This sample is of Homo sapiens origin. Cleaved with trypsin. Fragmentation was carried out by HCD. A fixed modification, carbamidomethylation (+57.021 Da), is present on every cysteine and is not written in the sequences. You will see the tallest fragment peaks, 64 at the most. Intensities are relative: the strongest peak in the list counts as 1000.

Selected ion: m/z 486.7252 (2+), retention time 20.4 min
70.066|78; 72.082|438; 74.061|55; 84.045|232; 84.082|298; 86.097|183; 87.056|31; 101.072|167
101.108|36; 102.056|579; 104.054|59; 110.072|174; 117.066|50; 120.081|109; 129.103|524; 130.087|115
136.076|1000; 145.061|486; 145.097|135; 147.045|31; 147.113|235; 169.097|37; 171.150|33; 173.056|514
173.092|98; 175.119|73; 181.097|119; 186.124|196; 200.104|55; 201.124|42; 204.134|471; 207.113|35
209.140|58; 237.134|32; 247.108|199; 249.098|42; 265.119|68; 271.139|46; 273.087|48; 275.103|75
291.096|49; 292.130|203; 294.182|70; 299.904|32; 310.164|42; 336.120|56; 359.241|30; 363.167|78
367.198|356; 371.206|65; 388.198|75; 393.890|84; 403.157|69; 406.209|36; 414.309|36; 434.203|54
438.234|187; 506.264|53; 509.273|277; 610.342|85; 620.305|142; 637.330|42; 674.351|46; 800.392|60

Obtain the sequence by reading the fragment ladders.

Precursor record: m/z 486.7252 | charge 2+ | neutral mass 971.436 Da.

y series, read from the C-terminus, beginning at water plus a proton (19.018):
y1 147.113: +128.095 = K
y2 204.134: +57.021 = G
y3 367.198: +163.064 = Y
y4 438.234: +71.036 = A
y5 509.273: +71.039 = A
y6 637.330: +128.057 = Q
y7 800.392: +163.062 = Y
Spacing between the final y ion and MH+: 172.05 = maybe D + G; order not shown

In the b series, reading runs from the N-terminus and begins at a proton (1.007):
b(n) 173.056: +172.049 = maybe D + G; order not shown
b(n) 336.120: +163.064 = Y

Sequence with mass gaps: (172.049 Da)YQAAYGK.

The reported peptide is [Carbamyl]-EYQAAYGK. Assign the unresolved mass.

172.049 = [Carbamyl]-E (calculated 172.048)
The whole peptide comes to 971.435 Da, against 971.436 measured.

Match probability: 99%
Peak labels: {"136.08": "Y immonium", "102.06": "E immonium", "129.10": "y1-H2O", "173.06": "b1", "145.06": "a1", "204.13": "y2", "367.20": "y3", "84.08": "K-NH3 immonium", "509.27": "y5", "147.11": "y1", "84.05": "E-H2O immonium", "292.13": "int(YQ)", "186.12": "y2-H2O", "438.23": "y4", "101.07": "Q immonium", "620.31": "y6-NH3", "130.09": "y1-NH3", "363.17": "int(YQA)", "800.39": "y7", "336.12": "b2", "200.10": "int(QA)", "434.20": "int(YQAA)", "271.14": "int(QAA)", "637.33": "y6", "101.11": "K immonium"}